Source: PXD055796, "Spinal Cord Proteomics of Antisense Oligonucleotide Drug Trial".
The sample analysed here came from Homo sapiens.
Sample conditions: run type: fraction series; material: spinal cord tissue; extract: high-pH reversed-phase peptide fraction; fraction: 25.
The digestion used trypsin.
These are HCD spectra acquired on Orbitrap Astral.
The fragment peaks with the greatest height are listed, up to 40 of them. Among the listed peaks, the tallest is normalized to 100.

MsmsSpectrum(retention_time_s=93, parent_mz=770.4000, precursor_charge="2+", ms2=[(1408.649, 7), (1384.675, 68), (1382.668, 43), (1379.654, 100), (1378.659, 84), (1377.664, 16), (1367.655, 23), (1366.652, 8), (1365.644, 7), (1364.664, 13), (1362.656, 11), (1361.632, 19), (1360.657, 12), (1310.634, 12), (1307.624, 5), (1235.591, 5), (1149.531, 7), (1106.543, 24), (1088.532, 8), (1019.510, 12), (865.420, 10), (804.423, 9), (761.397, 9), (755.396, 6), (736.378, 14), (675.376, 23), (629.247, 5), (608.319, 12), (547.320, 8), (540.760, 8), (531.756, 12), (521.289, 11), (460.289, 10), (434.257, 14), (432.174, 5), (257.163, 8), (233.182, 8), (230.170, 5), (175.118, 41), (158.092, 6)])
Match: [+304.2071]-ESSQEQSSVVR (confidence 0.99)
Chemical formula: C56[13C]7H107N17[15N]2O25
Mass error: -0.4 ppm
Intensity explained: 33%
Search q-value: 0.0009
Residues whose order the peaks leave open: S8-V10
Fragment ions: y1-NH3 = 158.092, y1 = 175.118, y2-NH3 = 257.163, int SSQE = 432.174, b1 = 434.257, y4 = 460.289, b2 = 521.289, y5 = 547.320, b3 = 608.319, y6 = 675.376, b4 = 736.378, parent-H2O^2 = 761.397, y7 = 804.423, b5 = 865.420, y9 = 1019.510, y10-H2O = 1088.532, y10 = 1106.543, b8-H2O = 1149.531